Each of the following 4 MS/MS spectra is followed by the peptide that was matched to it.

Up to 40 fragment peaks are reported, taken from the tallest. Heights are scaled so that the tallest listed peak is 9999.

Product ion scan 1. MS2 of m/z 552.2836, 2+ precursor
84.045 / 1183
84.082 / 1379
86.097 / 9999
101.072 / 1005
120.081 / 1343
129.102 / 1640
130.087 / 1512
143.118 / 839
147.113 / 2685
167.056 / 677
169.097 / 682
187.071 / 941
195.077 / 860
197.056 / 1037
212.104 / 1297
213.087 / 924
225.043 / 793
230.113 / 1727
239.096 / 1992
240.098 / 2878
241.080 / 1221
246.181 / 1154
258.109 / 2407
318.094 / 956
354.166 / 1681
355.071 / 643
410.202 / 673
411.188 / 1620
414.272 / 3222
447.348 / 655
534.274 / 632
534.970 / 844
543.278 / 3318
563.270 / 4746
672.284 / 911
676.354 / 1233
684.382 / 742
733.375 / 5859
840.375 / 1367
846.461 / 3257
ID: QELGIC[+45.9877]PAVK (90%)
From protein: Multifunctional protein CAD (CAD, P27708) | Position in protein: 892-901 | Taxon: Homo sapiens
Ion assignments: 84.045 Imm-E-H2O, 84.082 Imm-K-NH3, 86.097 Imm-L/I, 101.072 a1, 129.102 y1-H2O, 130.087 y1-NH3, 147.113 y1, 169.097 int. PA, 230.113 a2, 240.098 b2-H2O, 241.080 b2-NH3, 246.181 y2, 258.109 b2, 318.094 int. C[+45.9877]PA, 354.166 b3-NH3, 410.202 b4-H2O, 411.188 b4-NH3, 414.272 y4, 543.278 p-H2O 2+, 563.270 y5, 672.284 b6-H2O, 676.354 y6, 733.375 y7, 840.375 b8-H2O, 846.461 y8

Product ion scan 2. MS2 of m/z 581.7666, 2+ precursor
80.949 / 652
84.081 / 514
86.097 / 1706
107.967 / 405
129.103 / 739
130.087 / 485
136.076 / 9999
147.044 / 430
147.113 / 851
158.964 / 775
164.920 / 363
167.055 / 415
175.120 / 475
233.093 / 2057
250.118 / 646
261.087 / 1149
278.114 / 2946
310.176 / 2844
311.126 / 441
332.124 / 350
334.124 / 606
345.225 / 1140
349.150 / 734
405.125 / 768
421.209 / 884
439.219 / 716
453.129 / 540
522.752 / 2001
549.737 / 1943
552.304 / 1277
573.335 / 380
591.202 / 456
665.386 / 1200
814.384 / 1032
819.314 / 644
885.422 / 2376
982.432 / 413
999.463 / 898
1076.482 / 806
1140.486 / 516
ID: YNAC[+45.9877]ILEYK (90%)
From protein: DNA damage-binding protein 1 (DDB1, Q16531) | Position in protein: 84-92 | Taxon: Homo sapiens
Ion assignments: 84.081 Imm-K-NH3, 86.097 Imm-L/I, 129.103 y1-H2O, 130.087 y1-NH3, 136.076 Imm-Y, 147.113 y1, 250.118 a2, 261.087 b2-NH3, 278.114 b2, 310.176 y2, 332.124 b3-NH3, 334.124 int. AC[+45.9877]I, 349.150 b3, 421.209 y3-H2O, 439.219 y3, 552.304 y4, 665.386 y5, 814.384 y6, 885.422 y7, 982.432 y8-NH3, 999.463 y8

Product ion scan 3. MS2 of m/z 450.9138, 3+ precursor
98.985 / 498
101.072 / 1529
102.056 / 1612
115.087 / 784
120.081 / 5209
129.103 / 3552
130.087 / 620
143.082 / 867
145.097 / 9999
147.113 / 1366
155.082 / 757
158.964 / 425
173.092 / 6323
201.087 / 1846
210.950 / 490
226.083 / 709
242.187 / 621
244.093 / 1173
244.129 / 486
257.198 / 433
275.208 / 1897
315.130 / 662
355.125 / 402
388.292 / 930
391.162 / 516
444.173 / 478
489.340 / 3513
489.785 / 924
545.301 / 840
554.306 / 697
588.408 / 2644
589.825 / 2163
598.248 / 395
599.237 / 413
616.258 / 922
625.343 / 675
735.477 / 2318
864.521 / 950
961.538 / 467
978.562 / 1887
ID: TAAENEFVTLKK (99%)
Theoretical neutral mass: 1349.7191 Da | Residues whose order the peaks leave open: none
Ion assignments: 102.056 Imm-E, 115.087 int. AA-CO, 120.081 Imm-F, 129.103 y1-H2O, 130.087 y1-NH3, 143.082 int. AA, 145.097 a2, 147.113 y1, 155.082 b2-H2O, 173.092 b2, 201.087 int. AE, 226.083 int. EN-H2O, 242.187 int. LK, 244.093 int. EN, 244.129 b3, 257.198 y2-H2O, 275.208 y2, 315.130 int. AEN, 388.292 y3, 391.162 int. NEF, 444.173 int. AENE, 489.340 y4, 489.785 y8 2+, 545.301 y9-H2O 2+, 554.306 y9 2+, 588.408 y5, 589.825 y10 2+, 598.248 b6-H2O, 599.237 b6-NH3, 616.258 b6, 625.343 y11 2+, 735.477 y6, 864.521 y7, 961.538 y8-NH3, 978.562 y8

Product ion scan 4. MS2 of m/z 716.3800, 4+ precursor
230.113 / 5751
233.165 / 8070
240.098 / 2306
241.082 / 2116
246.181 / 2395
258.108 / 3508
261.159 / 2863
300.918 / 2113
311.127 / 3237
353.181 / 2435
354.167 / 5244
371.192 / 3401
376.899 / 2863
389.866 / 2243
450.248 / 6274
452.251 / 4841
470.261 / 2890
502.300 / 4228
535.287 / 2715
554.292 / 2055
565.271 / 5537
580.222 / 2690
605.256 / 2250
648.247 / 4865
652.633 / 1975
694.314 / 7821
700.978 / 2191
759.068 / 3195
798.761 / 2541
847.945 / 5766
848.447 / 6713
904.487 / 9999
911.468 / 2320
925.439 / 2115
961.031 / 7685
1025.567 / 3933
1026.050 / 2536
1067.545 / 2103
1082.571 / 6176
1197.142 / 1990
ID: QELVTQNELLKQQVKIFEEDFQR (99%)
Theoretical neutral mass: 2861.4923 Da | From protein: TNFAIP3-interacting protein 1 (TNIP1, Q15025) | Position in protein: 453-475 | Taxon: Homo sapiens | Residues whose order the peaks leave open: Q1-E2, T5-Q6, N7-E8, K11-E18, F21-R23
Ion assignments: 230.113 a2, 233.165 int. IF-CO, 240.098 b2-H2O, 241.082 b2-NH3, 258.108 b2, 261.159 int. IF, 353.181 b3-H2O, 354.167 b3-NH3, 371.192 b3, 450.248 y3, 452.251 b4-H2O, 470.261 b4, 565.271 y4, 694.314 y5, 847.945 y13 2+, 848.447 y13 2+ iso1, 904.487 y14 2+, 961.031 y15 2+, 1082.571 y17 2+

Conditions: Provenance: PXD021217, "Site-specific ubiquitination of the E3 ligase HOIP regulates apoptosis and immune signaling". Sample origin: Homo sapiens. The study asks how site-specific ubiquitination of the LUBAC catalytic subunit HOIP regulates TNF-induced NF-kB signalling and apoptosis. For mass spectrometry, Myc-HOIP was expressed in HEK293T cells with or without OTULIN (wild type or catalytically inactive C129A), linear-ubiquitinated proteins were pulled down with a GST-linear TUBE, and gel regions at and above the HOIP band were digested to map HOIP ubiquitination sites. Peptides were produced with trypsin as the protease. Spectra were acquired by HCD fragmentation; the instrument was Q Exactive.